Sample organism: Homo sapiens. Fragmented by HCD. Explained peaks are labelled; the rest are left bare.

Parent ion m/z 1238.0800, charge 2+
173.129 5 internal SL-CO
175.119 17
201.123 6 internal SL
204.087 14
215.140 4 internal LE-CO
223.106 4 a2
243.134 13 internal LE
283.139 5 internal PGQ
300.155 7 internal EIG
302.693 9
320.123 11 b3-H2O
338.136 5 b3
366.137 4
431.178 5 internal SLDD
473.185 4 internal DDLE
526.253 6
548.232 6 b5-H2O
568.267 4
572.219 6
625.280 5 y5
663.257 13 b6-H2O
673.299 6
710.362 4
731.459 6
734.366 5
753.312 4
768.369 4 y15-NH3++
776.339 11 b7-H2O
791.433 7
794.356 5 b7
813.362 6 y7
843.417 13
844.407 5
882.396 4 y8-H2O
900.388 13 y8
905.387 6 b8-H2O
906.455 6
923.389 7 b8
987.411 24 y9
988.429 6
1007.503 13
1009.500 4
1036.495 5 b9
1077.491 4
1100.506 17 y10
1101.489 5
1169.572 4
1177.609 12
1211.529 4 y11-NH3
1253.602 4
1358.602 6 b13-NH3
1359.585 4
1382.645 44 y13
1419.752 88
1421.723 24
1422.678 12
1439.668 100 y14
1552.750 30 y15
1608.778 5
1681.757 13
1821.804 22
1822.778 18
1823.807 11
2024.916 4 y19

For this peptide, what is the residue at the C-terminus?
Lysine [K].

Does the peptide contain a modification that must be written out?
None to report.

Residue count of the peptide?
It has 23 residues.

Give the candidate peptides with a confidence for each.
1) SYSLDDLEIGPGQLSSSTFDSEK, probability 0.99

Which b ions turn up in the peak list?
b3, b7, b8 and b9.

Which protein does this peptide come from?
LIM domain and actin-binding protein 1 (LIMA1, Q9UHB6), residues 228 to 250.

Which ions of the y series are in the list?
y5, y7, y8, y9, y10, y13, y14, y15 and y19.